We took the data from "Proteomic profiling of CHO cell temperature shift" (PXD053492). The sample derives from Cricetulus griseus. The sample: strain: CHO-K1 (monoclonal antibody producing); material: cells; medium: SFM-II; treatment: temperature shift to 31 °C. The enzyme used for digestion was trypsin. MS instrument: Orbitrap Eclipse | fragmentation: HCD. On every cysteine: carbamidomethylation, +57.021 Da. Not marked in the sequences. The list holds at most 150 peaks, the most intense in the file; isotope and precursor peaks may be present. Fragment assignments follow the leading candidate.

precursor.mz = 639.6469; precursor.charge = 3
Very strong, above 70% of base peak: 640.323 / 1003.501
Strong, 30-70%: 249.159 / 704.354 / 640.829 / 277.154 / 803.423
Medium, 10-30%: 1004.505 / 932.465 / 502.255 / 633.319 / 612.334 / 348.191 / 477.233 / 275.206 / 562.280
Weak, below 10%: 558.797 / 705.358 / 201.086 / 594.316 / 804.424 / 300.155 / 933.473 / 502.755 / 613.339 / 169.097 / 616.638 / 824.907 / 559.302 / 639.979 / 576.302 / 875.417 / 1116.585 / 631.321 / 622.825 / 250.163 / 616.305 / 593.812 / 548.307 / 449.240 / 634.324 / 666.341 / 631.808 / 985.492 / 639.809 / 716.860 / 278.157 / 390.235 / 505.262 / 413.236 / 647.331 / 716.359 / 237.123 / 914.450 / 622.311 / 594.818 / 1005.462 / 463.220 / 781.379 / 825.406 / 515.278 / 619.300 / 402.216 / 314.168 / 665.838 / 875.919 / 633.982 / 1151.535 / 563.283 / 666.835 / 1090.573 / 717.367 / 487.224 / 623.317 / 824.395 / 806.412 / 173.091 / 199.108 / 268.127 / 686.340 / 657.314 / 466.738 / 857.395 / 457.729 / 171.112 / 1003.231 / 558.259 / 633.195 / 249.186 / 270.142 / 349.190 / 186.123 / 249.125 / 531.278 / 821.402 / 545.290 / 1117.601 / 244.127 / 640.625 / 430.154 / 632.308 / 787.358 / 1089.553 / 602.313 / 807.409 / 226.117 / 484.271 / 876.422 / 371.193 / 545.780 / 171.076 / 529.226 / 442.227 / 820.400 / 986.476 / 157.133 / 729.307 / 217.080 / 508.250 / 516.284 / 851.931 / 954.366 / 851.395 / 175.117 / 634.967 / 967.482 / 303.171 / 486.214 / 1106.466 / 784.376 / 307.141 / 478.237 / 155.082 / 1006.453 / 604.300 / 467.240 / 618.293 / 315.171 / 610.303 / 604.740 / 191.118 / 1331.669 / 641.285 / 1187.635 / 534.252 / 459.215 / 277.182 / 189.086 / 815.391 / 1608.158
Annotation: 515.278 is y5, 612.334 is y6 +P, 806.412 is y8 +GH, 1089.553 is y11 +PSV, 545.290 is y11^2, 593.812 is y12^2 +P, 622.311 is y13^2 +G, 665.838 is y14^2 +S, 716.359 is y15^2 +T, 824.395 is y17^2 +SE, 169.097 is b2 +AP, 270.142 is b3 +T, 486.214 is b5 +SE, 303.171 is y3-H2O, 594.316 is y6-H2O, 657.314 is y14-NH3^2, 815.391 is y17-H2O^2, 914.450 is y19-H2O^2, 633.982 is precursor-NH3^3, 516.284 is y5+i, 613.339 is y6+i, 716.860 is y15^2+i, 717.367 is y15^2+2i, 807.409 is y8+i
Likeliest peptide: APTSETSGPPSVGHPPPSSK
Conf.: highly likely
Mods: none
Chemical formula: C82H129N23O30
Mass error: -4.5 ppm
Protein: Steroid receptor RNA activator 1 (Sra1, G3I585)
Taxon: Cricetulus griseus
Measured neutral mass: 1915.919 Da
Residues whose order the peaks leave open: A1-P2, S4-E5, P10-V12, G13-H14, P16-K20
Further peaks fit a co-eluting peptide: YLAEVAAGDDKK (2+), giving 275.206 is y2, 277.154 is b2, 348.191 is b3, 390.235 is y3, 477.233 is b4, 505.262 is y4, 562.280 is y5, 576.302 is b5, 633.319 is y6, 704.354 is y7, 803.423 is y8, 932.465 is y9, 1003.501 is y10, 1116.585 is y11